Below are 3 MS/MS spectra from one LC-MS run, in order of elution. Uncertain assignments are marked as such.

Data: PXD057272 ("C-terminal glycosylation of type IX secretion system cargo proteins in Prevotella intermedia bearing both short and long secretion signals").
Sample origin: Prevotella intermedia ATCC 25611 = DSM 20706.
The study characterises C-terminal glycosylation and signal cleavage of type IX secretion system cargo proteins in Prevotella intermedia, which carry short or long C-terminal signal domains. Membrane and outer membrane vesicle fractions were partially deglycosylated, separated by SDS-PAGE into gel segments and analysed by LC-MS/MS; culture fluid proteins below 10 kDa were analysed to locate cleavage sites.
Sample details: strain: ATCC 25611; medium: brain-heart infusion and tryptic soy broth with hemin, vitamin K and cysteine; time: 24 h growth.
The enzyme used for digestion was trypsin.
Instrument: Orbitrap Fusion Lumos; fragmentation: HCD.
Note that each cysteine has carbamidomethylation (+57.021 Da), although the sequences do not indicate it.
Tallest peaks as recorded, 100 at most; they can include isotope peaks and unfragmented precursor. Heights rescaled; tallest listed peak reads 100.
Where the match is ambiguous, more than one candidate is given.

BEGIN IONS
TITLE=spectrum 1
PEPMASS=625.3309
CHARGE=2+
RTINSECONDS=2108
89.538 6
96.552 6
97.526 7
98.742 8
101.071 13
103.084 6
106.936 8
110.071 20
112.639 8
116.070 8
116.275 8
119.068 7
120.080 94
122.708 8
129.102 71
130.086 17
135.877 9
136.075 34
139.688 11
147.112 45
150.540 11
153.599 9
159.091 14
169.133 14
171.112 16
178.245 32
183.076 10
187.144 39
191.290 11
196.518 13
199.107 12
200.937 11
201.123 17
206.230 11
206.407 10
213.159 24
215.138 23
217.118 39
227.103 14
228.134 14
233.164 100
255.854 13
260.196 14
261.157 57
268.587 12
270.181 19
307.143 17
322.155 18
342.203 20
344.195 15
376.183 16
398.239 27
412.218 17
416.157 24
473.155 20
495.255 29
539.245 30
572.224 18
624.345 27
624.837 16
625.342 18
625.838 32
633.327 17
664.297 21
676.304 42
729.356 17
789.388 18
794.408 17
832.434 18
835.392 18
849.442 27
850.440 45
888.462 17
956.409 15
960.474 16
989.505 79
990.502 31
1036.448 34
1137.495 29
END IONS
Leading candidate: FLTVLHYNN[Deamidated]K (0.85); alternatively FLTVLHYN[Deamidated]NK (0.05); alternatively FLTVIHYN[Deamidated]NK (0.05)
PTMs: deamidation on N9 | Monoisotopic mass: 1248.6503 Da | Bond coverage: 7 of 9 | Neutral mass: 1248.647 Da
Identified fragments (top candidate):
a2: 233.164
imm(F): 120.080
y8: 989.505
y1-H2O: 129.102
b2: 261.157
y1: 147.112
y5: 676.304
imm(Y): 136.075
y8 iso1: 990.502
y4: 539.245
y8++: 495.255
imm(H): 110.071
y6: 789.388
y1-NH3: 130.086
y7: 888.462
y3: 376.183
b3-H2O: 344.195

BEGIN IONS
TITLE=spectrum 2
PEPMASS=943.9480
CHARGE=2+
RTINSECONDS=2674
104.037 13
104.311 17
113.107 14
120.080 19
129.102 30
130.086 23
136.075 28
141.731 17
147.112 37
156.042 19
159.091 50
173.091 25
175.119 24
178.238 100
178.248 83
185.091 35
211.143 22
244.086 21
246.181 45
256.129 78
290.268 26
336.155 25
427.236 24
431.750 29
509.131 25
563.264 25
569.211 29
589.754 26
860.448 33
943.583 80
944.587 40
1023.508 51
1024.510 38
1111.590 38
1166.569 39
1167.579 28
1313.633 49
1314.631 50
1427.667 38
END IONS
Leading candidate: TTAWNFE[Methyl]YNSDGQLVK (0.40)
Neutral mass: 1885.881 Da
Identified fragments:
b3-H2O: 256.129
y9: 1023.508
y11 iso1: 1314.631
imm(W): 159.091
y11: 1313.633
y2: 246.181
y10: 1166.569
y9 iso1: 1024.510
y12: 1427.667
y1: 147.112
b2-H2O: 185.091
y8: 860.448
y1-H2O: 129.102
imm(Y): 136.075
y10 iso1: 1167.579
TA internal: 173.091
y1-NH3: 130.086
imm(F): 120.080

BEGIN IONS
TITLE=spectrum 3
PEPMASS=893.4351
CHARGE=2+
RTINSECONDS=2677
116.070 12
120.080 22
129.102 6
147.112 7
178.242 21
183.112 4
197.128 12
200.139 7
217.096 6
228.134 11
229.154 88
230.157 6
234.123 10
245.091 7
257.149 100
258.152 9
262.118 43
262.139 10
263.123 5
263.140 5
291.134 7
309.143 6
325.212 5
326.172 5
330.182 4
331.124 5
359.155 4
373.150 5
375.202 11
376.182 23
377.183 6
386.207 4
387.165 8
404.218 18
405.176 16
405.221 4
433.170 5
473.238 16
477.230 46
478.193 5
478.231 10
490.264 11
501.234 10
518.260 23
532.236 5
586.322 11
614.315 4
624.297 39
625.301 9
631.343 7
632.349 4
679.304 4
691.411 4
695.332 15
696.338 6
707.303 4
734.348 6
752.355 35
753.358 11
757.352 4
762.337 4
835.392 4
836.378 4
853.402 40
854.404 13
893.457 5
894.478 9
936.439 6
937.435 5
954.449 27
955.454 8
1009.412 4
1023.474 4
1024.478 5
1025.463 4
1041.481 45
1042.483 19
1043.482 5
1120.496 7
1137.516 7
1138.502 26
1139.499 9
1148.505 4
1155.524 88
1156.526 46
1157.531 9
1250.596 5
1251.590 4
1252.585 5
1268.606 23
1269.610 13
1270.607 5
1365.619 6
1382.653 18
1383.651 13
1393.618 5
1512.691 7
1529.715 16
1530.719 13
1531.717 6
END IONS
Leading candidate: LE[Methyl]FNINSTTGAFTNDK (0.90)
PTMs: methylation on E2 | Monoisotopic mass: 1784.8581 Da | Bond coverage: 14 of 15 | Neutral mass: 1784.856 Da
Identified fragments:
b2: 257.149
y11: 1155.524
a2: 229.154
y11 iso1: 1156.526
y4: 477.230
y10: 1041.481
FN internal: 262.118
y8: 853.402
y5: 624.297
y7: 752.355
y9: 954.449
y11-NH3: 1138.502
y3: 376.182
b4: 518.260
y12: 1268.606
imm(F): 120.080
y10 iso1: 1042.483
y13: 1382.653
b3: 404.218
E[Methyl]FN internal: 405.176
y14: 1529.715
y6: 695.332
y12 iso1: 1269.610
y14 iso1: 1530.719
y13 iso1: 1383.651
y8 iso1: 854.404
y7 iso1: 753.358
FNI internal: 375.202
a4: 490.264
NI internal: 228.134
FN-CO internal: 234.123
b4-NH3: 501.234
y4 iso1: 478.231
y2: 262.139
y11-NH3 iso1: 1139.499
y5 iso1: 625.301
y11 iso2: 1157.531
b2 iso1: 258.152
y9 iso1: 955.454
E[Methyl]FN-H2O internal: 387.165
b5: 631.343
y14-NH3: 1512.691
y11-H2O: 1137.516
y1: 147.112
E[Methyl]F internal: 291.134
NI-CO internal: 200.139
y14 iso2: 1531.717
a2 iso1: 230.157
TGAF internal: 377.183
y1-H2O: 129.102
y9-H2O: 936.439
y7-H2O: 734.348
y13-NH3: 1365.619
y6 iso1: 696.338
y10 iso2: 1043.482
y12-H2O iso2: 1252.585
FTND internal: 478.193
TND internal: 331.124
y12-H2O: 1250.596
y12 iso2: 1270.607
FN internal iso1: 263.123
y9-H2O iso1: 937.435
E[Methyl]F-CO internal: 263.140
y8-NH3: 836.378
b5-NH3: 614.315
y12-H2O iso1: 1251.590
b5 iso1: 632.349
y8-H2O: 835.392
y10-H2O: 1023.474
y3-NH3: 359.155
b3 iso1: 405.221
b3-H2O: 386.207